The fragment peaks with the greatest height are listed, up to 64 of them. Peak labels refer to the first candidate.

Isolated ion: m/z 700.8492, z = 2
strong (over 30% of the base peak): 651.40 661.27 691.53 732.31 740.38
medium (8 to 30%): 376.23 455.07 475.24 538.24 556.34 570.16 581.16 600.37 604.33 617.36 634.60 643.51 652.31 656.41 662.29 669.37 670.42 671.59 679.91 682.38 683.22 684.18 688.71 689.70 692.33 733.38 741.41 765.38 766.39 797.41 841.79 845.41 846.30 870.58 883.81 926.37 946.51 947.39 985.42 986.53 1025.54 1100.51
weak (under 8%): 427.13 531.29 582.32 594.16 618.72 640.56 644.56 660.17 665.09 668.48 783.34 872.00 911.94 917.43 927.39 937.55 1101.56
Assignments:
mz,ion
376.23,y3
475.24,y4
604.33,y5
661.27,y6
732.31,y7
845.41,y8
946.51,y9
455.07,b4
556.34,b5
669.37,b6
740.38,b7
797.41,b8
926.37,b9
1025.54,b10
538.24,b5-H2O
651.40,b6-H2O
427.13,a4
691.53,prec-H2O++
662.29,y6 isotope
733.38,y7 isotope
741.41,b7 isotope
846.30,y8 isotope
927.39,b9 isotope
947.39,y9 isotope
Best hit: [Gln->pyro-Glu]-QETLTLAGEVNDK
Assignment confidence: 0.99
PTMs: cyclisation to pyroglutamate on the N-terminus; Formula: C59H97N15O24; Error: +0.5 ppm; Share of listed intensity explained: 59%; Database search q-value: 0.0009; Observed mass: 1399.684 Da; Residues the ladder does not order: Q1-L4, N11-K13

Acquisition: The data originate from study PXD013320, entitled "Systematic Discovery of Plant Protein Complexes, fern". The sample was sourced from Ceratopteris richardii. Conditions of this sample: run type: fraction series; material: frond extract; extract: native extract, size exclusion chromatography. Protease for the digest: trypsin. Tandem mass spectra were obtained on Orbitrap Fusion. Fragments were measured at unit resolution, so match them within 0.5 m/z.